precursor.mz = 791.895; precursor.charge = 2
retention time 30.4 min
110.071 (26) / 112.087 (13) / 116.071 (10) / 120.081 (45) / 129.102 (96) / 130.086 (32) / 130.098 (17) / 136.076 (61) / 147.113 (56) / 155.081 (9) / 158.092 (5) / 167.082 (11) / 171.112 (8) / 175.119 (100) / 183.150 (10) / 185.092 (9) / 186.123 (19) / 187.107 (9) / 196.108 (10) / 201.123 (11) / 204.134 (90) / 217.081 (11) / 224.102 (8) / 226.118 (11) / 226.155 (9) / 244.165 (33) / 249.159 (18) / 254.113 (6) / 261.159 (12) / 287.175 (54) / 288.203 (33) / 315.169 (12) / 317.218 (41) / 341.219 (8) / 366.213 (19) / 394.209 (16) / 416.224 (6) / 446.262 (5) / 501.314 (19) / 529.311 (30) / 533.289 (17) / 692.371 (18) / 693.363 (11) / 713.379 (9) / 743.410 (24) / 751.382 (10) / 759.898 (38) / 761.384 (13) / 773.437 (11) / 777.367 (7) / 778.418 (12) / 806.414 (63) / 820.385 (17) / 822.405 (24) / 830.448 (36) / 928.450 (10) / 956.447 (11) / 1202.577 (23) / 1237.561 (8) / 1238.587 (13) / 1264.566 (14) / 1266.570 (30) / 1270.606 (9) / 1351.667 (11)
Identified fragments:
147.113: y1 +K
204.134: y2 +G
317.218: y3 +I
446.262: y4 +E
533.289: y5 +S
777.367: y7 +PM(ox)
1238.587: y11
416.224: b4
529.311: b5 +I
692.371: b6 +Y
806.414: b7 +N
1266.570: b11
129.102: y1-H2O
130.086: y1-NH3
186.123: y2-H2O
187.107: y2-NH3
713.379: y7-CH4SO
1202.577: b11-CH4SO
501.314: a5
778.418: a7
759.898: p-CH4SO++
112.087: imm(R-NH3)
136.076: imm(Y)
Match: RSTAIYNPM(ox)SEIGK (prob. 0.99)
Modified residues: oxidation on M9
Explained intensity: 49%
Bond coverage: 10 of 13
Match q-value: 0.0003
Protein match: Histone-lysine N-methyltransferase, H3 lysine-79 specific (DOT1, Q04089)
Residues: 257-270
Precursor neutral mass: 1581.775 Da

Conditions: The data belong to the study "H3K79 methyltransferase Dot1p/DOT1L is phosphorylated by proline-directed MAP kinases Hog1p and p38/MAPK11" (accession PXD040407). Biological source: Saccharomyces cerevisiae. Experimental condition: material: purified Dot1p protein (gel band). Proteolysis was carried out with trypsin. Data were collected on Q Exactive HF.